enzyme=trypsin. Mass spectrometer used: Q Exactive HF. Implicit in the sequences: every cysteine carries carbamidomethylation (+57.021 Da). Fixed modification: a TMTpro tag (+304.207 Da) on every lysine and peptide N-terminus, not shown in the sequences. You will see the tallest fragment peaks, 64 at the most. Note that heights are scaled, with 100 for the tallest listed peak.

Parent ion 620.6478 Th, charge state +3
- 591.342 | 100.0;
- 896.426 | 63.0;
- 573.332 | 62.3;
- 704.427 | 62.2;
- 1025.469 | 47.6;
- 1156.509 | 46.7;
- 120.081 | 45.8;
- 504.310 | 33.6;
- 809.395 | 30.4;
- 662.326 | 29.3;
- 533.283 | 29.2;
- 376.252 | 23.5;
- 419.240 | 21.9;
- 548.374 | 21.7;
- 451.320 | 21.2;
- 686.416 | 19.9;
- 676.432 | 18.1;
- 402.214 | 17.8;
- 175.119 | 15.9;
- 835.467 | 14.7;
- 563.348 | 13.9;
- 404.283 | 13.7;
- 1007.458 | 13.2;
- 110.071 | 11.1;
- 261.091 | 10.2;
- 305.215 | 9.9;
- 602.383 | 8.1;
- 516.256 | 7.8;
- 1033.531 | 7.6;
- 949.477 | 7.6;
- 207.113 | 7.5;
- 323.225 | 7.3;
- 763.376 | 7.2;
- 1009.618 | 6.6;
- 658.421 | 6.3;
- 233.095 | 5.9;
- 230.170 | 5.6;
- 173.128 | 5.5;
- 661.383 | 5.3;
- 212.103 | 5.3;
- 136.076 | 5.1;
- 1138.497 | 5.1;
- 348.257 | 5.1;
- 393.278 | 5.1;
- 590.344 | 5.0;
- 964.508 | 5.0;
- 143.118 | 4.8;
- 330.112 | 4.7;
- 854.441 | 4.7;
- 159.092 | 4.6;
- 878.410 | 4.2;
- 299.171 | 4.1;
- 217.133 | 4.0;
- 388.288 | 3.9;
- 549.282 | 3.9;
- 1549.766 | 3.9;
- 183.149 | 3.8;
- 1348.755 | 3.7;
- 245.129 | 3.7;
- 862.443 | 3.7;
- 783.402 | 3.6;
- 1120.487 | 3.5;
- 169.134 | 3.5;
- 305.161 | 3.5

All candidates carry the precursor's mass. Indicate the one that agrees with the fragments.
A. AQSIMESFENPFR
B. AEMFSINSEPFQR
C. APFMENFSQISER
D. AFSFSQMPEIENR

Answer: A

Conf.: confident
Peak annotations: 120.081 (imm. F); 175.119 (y1); 212.103 (int NP); 217.133 (int PF-CO); 233.095 (int ME-CO); 245.129 (int PF); 261.091 (int ME); 305.161 (y2-NH3); 305.215 (intact tag); 348.257 (a1); 376.252 (b1); 402.214 (y3-NH3); 419.240 (y3); 504.310 (b2); 516.256 (y4-NH3); 533.283 (y4); 563.348 (a3); 573.332 (b3-H2O); 591.342 (b3); 662.326 (y5); 676.432 (a4); 686.416 (b4-H2O); 704.427 (b4); 809.395 (y6); 835.467 (b5); 878.410 (y7-H2O); 896.426 (y7); 964.508 (b6); 1007.458 (y8-H2O); 1025.469 (y8); 1033.531 (b7-H2O); 1138.497 (y9-H2O); 1156.509 (y9)